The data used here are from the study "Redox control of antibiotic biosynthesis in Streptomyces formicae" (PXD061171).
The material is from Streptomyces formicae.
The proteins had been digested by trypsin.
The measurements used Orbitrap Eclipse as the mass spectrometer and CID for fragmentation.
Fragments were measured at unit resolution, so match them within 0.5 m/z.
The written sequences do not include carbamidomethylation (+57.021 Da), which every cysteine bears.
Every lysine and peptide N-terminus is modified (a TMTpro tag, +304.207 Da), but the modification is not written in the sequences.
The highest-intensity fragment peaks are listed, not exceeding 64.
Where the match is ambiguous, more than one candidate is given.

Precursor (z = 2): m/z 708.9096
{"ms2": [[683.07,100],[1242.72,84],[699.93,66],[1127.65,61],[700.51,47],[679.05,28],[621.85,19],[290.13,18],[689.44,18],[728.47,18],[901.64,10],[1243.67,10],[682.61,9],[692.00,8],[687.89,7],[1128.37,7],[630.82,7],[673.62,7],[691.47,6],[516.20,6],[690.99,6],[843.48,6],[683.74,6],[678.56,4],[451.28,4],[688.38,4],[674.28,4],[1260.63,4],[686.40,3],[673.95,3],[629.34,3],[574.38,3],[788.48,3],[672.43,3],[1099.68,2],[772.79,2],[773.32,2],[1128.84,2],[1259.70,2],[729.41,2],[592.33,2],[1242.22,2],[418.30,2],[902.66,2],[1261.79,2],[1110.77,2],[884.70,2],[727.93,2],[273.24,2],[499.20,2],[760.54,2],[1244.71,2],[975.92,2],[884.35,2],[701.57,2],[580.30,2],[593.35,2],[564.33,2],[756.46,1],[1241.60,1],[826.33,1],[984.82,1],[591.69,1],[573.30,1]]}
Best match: LRDVLPEDR (confidence 99%)
Modifications: only the fixed ones
Formula: C55[13C]7H106N16[15N]2O19
Bonds covered: 7 of 8
Source protein: Coproheme decarboxylase (chdC, A0A291QIC1)
Location: 33-41
Species: Streptomyces formicae
Observed mass: 1415.805 Da
Ion assignments: 290.13 -> y2, 418.30 -> b1, 451.28 -> b5²⁺, 516.20 -> y4, 574.38 -> b2, 621.85 -> b8²⁺, 629.34 -> y5, 672.43 -> b3-NH3, 689.44 -> b3, 699.93 -> p-H2O²⁺, 728.47 -> y6, 729.41 -> y6+i, 788.48 -> b4, 843.48 -> y7, 901.64 -> b5, 902.66 -> b5+i, 1099.68 -> a7, 1127.65 -> b7, 1242.72 -> b8, 1243.67 -> b8+i